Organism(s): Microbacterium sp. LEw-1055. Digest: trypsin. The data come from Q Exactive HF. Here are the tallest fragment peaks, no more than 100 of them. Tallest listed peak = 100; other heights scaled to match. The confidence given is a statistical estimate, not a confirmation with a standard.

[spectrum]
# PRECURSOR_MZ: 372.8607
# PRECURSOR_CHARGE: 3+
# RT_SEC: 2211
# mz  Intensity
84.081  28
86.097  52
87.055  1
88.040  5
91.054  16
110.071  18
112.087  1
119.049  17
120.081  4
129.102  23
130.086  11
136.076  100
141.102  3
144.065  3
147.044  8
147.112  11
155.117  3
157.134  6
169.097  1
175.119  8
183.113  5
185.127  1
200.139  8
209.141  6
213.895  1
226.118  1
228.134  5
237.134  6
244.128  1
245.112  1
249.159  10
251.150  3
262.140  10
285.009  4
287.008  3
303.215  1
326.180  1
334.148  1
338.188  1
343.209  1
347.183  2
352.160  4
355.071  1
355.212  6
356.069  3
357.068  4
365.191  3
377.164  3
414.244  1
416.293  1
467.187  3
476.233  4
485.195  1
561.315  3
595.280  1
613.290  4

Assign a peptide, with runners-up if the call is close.
YINIHVDDK
Reliability: 99%

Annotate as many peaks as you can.
84.081  immonium K-NH3
86.097  immonium L/I
87.055  immonium N
88.040  immonium D
110.071  immonium H
129.102  y1-H2O
130.086  y1-NH3
136.076  immonium Y
147.112  y1
200.139  int IN-CO
209.141  int HV-CO
228.134  int IN
237.134  int HV
244.128  y2-H2O
245.112  y2-NH3
249.159  a2
251.150  int IH
262.140  y2
352.160  int HVD
365.191  int NIH
377.164  y3
467.187  int HVDD
476.233  y4
595.280  y5-H2O
613.290  y5

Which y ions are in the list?
y1, y2, y3, y4 and y5.